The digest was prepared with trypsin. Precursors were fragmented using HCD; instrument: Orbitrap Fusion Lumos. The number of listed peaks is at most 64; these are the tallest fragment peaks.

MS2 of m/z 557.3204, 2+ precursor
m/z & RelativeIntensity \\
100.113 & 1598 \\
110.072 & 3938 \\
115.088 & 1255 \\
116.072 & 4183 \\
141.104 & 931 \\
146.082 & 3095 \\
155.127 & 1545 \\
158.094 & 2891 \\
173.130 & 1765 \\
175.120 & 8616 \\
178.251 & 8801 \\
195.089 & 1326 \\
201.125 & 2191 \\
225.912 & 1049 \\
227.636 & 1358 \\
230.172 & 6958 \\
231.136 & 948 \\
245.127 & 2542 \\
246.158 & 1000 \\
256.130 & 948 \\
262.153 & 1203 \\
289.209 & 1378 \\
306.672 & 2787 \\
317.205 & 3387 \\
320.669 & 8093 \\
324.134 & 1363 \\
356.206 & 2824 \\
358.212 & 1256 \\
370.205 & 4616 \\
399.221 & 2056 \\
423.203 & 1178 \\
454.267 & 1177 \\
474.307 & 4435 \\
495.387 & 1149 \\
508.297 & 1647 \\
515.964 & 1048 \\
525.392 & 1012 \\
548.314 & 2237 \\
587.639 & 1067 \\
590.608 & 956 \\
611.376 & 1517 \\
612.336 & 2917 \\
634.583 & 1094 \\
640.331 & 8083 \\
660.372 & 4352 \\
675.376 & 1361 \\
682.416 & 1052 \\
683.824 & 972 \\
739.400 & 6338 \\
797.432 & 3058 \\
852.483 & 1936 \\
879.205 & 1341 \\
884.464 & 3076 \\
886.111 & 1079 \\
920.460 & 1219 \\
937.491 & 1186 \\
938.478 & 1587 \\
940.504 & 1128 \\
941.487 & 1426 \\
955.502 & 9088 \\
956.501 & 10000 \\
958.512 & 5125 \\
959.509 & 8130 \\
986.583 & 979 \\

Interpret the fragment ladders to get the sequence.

Precursor: m/z 557.3204; charge: 2+; neutral mass: 1112.626 Da.

Starting from water plus a proton (19.018), the y series reads from the C-terminus:
y1 175.120: +156.102 = R
y2 262.153: +87.033 = S
y4 474.307: +212.154 = a gap, perhaps L/I + V
y 660.372: +186.065 = a gap, perhaps W, or A + D, or E + G
y 797.432: +137.060 = H
Gap between the last y ion and the whole peptide (MH+): 316.20 = S with the terminal +229.16

We read the b series from the N-terminus, starting from a proton (1.007):
b1 317.205: +316.198 = S with the terminal +229.16
b2 454.267: +137.062 = H
b 640.331: +186.064 = a gap, perhaps W, or A + D, or E + G
b 739.400: +99.069 = V
b 852.483: +113.083 = L/I
(MH+ - H2O) less the final b ion: 243.14 = a gap, perhaps R + S

So far the sequence reads (+229.16)-SH<186.064>VLSR, with masses in place of the unread parts. Read L as L or I.

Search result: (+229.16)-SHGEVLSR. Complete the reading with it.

- GE: calculated 186.064, observed 186.064
The peptide's calculated mass is 1112.614 Da.

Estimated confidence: 98%
Peaks accounted for: 110.07 -> immonium H; 158.09 -> y1-NH3; 175.12 -> y1; 230.17 -> intact tag; 245.13 -> y2-NH3; 262.15 -> y2; 289.21 -> a1; 317.21 -> b1; 320.67 -> b4++; 324.13 -> int HGE; 358.21 -> y3-NH3; 370.21 -> b5++; 399.22 -> y7++; 423.20 -> int HGEV; 454.27 -> b2; 474.31 -> y4; 548.31 -> p-H2O++; 612.34 -> a4; 640.33 -> b4; 660.37 -> y6; 739.40 -> b5; 797.43 -> y7; 852.48 -> b6